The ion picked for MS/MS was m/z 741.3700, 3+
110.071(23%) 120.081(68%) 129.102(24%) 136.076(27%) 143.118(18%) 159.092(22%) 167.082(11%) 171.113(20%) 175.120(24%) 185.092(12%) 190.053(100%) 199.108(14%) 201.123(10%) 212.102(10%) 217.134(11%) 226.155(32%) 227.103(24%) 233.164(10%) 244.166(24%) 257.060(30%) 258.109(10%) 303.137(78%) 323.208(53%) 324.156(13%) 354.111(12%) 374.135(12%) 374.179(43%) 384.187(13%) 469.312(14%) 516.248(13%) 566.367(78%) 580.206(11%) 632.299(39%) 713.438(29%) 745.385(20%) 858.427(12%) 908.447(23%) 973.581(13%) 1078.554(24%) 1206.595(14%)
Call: (ac)-M(ox)LAVPEM(ox)GLQGLYIGSSPER
Est. probability: 0.90
Modifications: acetylation on the N-terminus, oxidation on M1 and oxidation on M7; Chemical formula: C96H156N24O32S2; Precursor mass error: +5.5 ppm; Matched intensity: 35%; Source protein: Heat shock protein family A (Hsp70) member 12B (HSPA12B, A0ABI8AJT4); Protein's organism: Felis catus; Precursor neutral mass: 2221.088 Da; Stretches of unproven order: A3-Q10, G11-L12, G15-E19
Annotated peaks: {"190.053": "b1", "303.137": "b2", "632.299": "y6", "136.076": "immonium Y", "1078.554": "y10", "175.120": "y1", "908.447": "y8", "745.385": "y7", "384.187": "y3-NH3", "374.135": "int PEM(ox)"}

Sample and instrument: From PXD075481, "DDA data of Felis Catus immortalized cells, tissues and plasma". Organism(s): Felis catus. The sample: material: brain tissue; health: healthy. Digestion: trypsin. MS instrument: Q Exactive HF | fragmentation: HCD.